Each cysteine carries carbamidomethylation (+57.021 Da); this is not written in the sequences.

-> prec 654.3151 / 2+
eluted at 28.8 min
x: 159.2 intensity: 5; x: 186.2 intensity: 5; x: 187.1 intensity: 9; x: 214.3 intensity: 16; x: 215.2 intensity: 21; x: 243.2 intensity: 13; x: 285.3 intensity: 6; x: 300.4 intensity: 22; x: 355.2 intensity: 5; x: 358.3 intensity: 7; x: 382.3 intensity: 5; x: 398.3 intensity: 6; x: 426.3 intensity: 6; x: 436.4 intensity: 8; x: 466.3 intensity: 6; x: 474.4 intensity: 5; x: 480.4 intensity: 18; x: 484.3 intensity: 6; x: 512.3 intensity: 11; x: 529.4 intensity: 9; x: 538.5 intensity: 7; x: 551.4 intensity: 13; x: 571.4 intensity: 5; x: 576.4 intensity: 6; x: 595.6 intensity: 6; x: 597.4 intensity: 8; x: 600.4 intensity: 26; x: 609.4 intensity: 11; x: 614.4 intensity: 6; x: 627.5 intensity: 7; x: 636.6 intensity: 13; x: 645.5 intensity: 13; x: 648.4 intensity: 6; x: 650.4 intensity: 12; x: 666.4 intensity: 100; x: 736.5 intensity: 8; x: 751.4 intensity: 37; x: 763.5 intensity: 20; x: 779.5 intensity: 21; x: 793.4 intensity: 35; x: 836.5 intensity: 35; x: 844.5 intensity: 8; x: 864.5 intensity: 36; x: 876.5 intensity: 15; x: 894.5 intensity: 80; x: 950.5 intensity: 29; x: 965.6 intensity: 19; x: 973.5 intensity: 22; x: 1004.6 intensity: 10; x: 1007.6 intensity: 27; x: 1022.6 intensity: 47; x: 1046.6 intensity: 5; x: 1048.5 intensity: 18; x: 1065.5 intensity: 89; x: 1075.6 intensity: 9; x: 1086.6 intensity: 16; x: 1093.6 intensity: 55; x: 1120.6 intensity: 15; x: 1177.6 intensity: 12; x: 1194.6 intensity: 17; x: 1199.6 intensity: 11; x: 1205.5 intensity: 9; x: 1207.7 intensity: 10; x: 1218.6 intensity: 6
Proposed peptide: LEDNGIGEGFTR, 99%
Mods: none
Formula: C55H86N16O21
Cleavages seen: 8 of 11
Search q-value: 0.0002
Measured neutral mass: 1306.616 Da
Order not fixed by the main ion series: G9-R12
Fragment assignments:
x: 159.2 intensity: 5 id: ?; x: 186.2 intensity: 5 id: ?; x: 187.1 intensity: 9 id: ?; x: 214.3 intensity: 16 id: ?; x: 215.2 intensity: 21 id: a2; x: 243.2 intensity: 13 id: b2; x: 285.3 intensity: 6 id: ?; x: 300.4 intensity: 22 id: ?; x: 355.2 intensity: 5 id: ?; x: 358.3 intensity: 7 id: b3; x: 382.3 intensity: 5 id: ?; x: 398.3 intensity: 6 id: ?; x: 426.3 intensity: 6 id: ?; x: 436.4 intensity: 8 id: ?; x: 466.3 intensity: 6 id: ?; x: 474.4 intensity: 5 id: ?; x: 480.4 intensity: 18 id: y4; x: 484.3 intensity: 6 id: ?; x: 512.3 intensity: 11 id: b5-NH3; x: 529.4 intensity: 9 id: b5; x: 538.5 intensity: 7 id: ?; x: 551.4 intensity: 13 id: ?; x: 571.4 intensity: 5 id: ?; x: 576.4 intensity: 6 id: ?; x: 595.6 intensity: 6 id: ?; x: 597.4 intensity: 8 id: ?; x: 600.4 intensity: 26 id: ?; x: 609.4 intensity: 11 id: y5; x: 614.4 intensity: 6 id: a6; x: 627.5 intensity: 7 id: ?; x: 636.6 intensity: 13 id: ?; x: 645.5 intensity: 13 id: parent-H2O++; x: 648.4 intensity: 6 id: y6-H2O; x: 650.4 intensity: 12 id: ?; x: 666.4 intensity: 100 id: y6; x: 736.5 intensity: 8 id: ?; x: 751.4 intensity: 37 id: ?; x: 763.5 intensity: 20 id: ?; x: 779.5 intensity: 21 id: y7; x: 793.4 intensity: 35 id: ?; x: 836.5 intensity: 35 id: y8; x: 844.5 intensity: 8 id: ?; x: 864.5 intensity: 36 id: ?; x: 876.5 intensity: 15 id: ?; x: 894.5 intensity: 80 id: ?; x: 950.5 intensity: 29 id: y9; x: 965.6 intensity: 19 id: ?; x: 973.5 intensity: 22 id: ?; x: 1004.6 intensity: 10 id: ?; x: 1007.6 intensity: 27 id: ?; x: 1022.6 intensity: 47 id: ?; x: 1046.6 intensity: 5 id: ?; x: 1048.5 intensity: 18 id: y10-NH3; x: 1065.5 intensity: 89 id: y10; x: 1075.6 intensity: 9 id: ?; x: 1086.6 intensity: 16 id: ?; x: 1093.6 intensity: 55 id: ?; x: 1120.6 intensity: 15 id: ?; x: 1177.6 intensity: 12 id: y11-NH3; x: 1194.6 intensity: 17 id: y11; x: 1199.6 intensity: 11 id: ?; x: 1205.5 intensity: 9 id: ?; x: 1207.7 intensity: 10 id: ?; x: 1218.6 intensity: 6 id: ?

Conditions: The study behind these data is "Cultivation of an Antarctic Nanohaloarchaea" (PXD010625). Sample conditions: run type: fraction series; organism: Candidatus Nanohaloarchaeum antarcticus with Halorubrum lacusprofundi (enrichment co-culture); material: cells (whole cell protein extract); extract: SDS-PAGE gel slice, in-gel trypsin digest; fraction: gel slice 52-95 kDa. Proteolytic enzyme: trypsin. Measurements were performed with Orbitrap Fusion Lumos as the instrument. MS2 resolution: low (0.5 m/z tolerance).